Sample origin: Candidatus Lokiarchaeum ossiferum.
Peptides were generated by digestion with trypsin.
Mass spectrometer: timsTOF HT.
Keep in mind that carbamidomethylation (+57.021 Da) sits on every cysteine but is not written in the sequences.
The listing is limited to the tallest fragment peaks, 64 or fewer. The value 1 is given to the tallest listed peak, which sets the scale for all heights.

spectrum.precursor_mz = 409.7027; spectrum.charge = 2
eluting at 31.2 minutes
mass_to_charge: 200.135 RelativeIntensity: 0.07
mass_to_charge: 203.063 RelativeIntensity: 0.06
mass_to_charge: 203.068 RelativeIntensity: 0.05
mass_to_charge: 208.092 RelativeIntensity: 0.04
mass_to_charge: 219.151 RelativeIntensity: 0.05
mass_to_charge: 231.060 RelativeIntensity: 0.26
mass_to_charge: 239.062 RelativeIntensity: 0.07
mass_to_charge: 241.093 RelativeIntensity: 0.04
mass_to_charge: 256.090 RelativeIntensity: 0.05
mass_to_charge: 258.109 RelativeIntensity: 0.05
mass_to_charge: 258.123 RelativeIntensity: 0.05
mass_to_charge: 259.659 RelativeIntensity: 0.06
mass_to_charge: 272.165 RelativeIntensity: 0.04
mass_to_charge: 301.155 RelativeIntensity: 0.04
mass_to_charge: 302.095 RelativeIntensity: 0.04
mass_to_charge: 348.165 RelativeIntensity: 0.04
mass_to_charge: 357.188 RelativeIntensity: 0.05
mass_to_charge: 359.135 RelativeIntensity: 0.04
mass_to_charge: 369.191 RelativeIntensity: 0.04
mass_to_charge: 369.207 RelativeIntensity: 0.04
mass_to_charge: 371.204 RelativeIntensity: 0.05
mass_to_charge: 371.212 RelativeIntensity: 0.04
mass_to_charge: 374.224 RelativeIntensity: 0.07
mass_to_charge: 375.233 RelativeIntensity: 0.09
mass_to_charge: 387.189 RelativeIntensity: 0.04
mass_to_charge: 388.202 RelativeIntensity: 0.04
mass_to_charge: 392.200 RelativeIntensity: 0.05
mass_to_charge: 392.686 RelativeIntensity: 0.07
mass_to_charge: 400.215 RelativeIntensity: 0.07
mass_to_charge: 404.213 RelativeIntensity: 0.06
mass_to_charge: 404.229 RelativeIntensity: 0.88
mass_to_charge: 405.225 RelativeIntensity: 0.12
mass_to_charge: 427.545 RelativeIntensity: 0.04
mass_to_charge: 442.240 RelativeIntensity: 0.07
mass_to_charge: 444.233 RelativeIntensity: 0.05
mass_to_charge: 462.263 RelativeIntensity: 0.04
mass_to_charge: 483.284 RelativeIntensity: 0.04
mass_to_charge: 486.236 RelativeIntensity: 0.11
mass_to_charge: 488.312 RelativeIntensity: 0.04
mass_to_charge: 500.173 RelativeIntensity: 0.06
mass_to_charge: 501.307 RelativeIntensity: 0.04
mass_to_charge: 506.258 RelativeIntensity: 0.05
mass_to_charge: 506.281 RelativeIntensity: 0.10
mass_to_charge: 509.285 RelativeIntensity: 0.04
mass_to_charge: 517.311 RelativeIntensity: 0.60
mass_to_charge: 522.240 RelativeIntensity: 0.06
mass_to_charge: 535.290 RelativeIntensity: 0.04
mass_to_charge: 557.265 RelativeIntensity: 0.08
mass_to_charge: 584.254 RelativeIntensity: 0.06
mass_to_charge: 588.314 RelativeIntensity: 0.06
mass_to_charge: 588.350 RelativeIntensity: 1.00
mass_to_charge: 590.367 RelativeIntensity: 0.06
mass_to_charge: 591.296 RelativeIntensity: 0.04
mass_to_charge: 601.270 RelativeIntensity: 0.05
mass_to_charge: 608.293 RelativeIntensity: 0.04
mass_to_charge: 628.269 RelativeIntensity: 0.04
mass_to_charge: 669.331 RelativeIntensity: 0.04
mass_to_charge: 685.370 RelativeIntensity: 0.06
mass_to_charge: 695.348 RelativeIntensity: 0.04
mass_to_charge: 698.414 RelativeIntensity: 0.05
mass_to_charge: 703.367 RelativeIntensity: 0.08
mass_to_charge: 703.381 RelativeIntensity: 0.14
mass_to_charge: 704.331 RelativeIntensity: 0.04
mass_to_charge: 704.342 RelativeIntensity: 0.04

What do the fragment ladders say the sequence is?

The precursor ion at m/z 409.7027 carries charge 2+, so its neutral mass is 817.391 Da.

Start at 19.018 (water plus a proton) and follow the y series from the C-terminus:
y? 404.229: +385.211 = residues left unassigned
y? 517.311: +113.082 = L/I
y? 588.350: +71.039 = A
y? 703.381: +115.031 = D
Remainder from the last y ion to MH+: 115.02 = D

Stepping through the b ions from the N-terminus, beginning from a proton (1.007):
b2 231.060: +230.053 = perhaps D + D
b3 302.095: +71.035 = A
b5 601.270: +299.175 = maybe L/I + W; order not shown
Last b ion to MH+ minus water: 199.12 = maybe A + K; order not shown

b 601.270 plus y 404.229 differs from the neutral mass plus two protons by 186.09 = W

What the steps support is DDALW<199.12>; they leave the rest open. Any L could be I.

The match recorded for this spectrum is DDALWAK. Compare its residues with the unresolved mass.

Gap 199.12 -> AK (199.132)
The whole peptide comes to 817.397 Da, against 817.391 measured.

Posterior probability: 0.95
Assigned peaks:
y3 404.229
y4 517.311
y5 588.350
y6 703.381
b2 231.060
b3 302.095
b5 601.270
y6-H2O 685.370
a2 203.068
int(WA) 258.123
int(ALW) 371.204
int(DALW) 486.236